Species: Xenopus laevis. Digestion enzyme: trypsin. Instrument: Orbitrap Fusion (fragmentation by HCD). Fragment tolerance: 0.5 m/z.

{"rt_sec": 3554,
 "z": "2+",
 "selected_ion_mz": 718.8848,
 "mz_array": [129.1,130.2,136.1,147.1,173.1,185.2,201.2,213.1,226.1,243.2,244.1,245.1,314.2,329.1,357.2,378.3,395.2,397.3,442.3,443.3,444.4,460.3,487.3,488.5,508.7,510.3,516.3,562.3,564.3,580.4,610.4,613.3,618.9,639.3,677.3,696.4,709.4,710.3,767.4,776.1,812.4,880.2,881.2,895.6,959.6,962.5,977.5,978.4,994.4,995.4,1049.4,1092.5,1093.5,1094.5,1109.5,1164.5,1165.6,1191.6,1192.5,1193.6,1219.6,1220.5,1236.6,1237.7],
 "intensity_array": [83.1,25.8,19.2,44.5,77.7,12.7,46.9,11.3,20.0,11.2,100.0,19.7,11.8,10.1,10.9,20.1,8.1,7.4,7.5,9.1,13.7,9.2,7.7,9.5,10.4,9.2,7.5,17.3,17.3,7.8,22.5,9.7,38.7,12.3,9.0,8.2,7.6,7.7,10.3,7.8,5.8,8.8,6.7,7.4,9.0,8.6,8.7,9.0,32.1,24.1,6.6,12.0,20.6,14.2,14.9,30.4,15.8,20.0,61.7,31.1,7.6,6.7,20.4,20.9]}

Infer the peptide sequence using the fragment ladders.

In neutral form, the 2+ precursor at m/z 718.8848 has a mass of 1435.755 Da.

y series, C-terminal residue first, counted from water plus a proton (19.018):
y1 147.1: +128.1 = K/Q
y3 395.2: +248.1 = perhaps F + T, or M(+15.99) + T (order unknown)
y4 510.3: +115.1 = D
y5 639.3: +129.0 = E
y6 767.4: +128.1 = K/Q
y7 880.2: +112.8 = L/I
y8 994.4: +114.2 = N
y10 1236.6: +242.2 = perhaps E + L/I, or K/Q + N (order unknown)
The last y ion falls 200.2 short of MH+, which corresponds to perhaps A + E, or C + P, or L/I + S, or T + V (order unknown)

b series, N-terminal residue first, counted from a proton (1.007):
b2 201.2: +200.2 = perhaps A + E, or C + P, or L/I + S, or T + V (order unknown)
b3 314.2: +113.0 = L/I
b4 443.3: +129.1 = E

These singly charged ions give only part of the sequence: <200.2>LENL(K/Q)ED<248.1>(K/Q). Any L could be I.

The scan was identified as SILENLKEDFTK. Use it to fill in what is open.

Gap 200.2 -> SI (200.116)
Gap 248.1 -> FT (248.116)
The whole peptide comes to 1435.756 Da, against 1435.755 measured.

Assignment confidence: 0.99
What each peak is: 129.1 (y1-18), 147.1 (y1), 173.1 (a2), 201.2 (b2), 314.2 (b3), 378.3 (y3-17), 395.2 (y3), 443.3 (b4), 510.3 (y4), 562.3 (y9^2+), 618.9 (y10^2+), 639.3 (y5), 767.4 (y6), 880.2 (y7), 977.5 (y8-17), 994.4 (y8), 995.4 (y8 M+1), 1219.6 (y10-17), 1220.5 (y10-17 M+1), 1236.6 (y10)